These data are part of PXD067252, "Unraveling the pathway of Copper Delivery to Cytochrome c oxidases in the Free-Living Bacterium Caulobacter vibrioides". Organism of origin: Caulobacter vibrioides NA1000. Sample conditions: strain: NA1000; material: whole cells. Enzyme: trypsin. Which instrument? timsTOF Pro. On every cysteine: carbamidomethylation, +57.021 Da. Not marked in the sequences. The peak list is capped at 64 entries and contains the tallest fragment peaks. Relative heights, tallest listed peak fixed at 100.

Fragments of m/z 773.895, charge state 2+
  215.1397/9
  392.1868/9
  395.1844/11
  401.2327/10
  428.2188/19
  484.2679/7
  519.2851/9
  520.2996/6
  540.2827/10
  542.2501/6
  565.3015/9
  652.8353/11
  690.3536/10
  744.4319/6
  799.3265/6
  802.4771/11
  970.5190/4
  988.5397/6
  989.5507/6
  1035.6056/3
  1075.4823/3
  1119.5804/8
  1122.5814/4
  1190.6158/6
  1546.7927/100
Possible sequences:
  LENAMGEAVISREK (prob. 0.90)
Formula: C64H111N19O23S; Theoretical neutral mass: 1545.7821 Da; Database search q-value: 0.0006; Source protein: 30S ribosomal protein S1 (CCNA_03702, A0A0H3CCW5); Protein positions: 85-98; Protein's organism: Caulobacter vibrioides; Measured neutral mass: 1545.775 Da
Labelled peaks:
  215.1397/9 "a2+"
  392.1868/9 "unassigned"
  395.1844/11 "unassigned"
  401.2327/10 "unassigned"
  428.2188/19 "unassigned"
  484.2679/7 "unassigned"
  519.2851/9 "y4+"
  520.2996/6 "unassigned"
  540.2827/10 "unassigned"
  542.2501/6 "unassigned"
  565.3015/9 "unassigned"
  652.8353/11 "y12++"
  690.3536/10 "unassigned"
  744.4319/6 "unassigned"
  799.3265/6 "b8-NH3+"
  802.4771/11 "y7+"
  970.5190/4 "unassigned"
  988.5397/6 "y9+"
  989.5507/6 "y9+ isotope"
  1035.6056/3 "unassigned"
  1075.4823/3 "unassigned"
  1119.5804/8 "y10+"
  1122.5814/4 "unassigned"
  1190.6158/6 "y11+"
  1546.7927/100 "precursor+"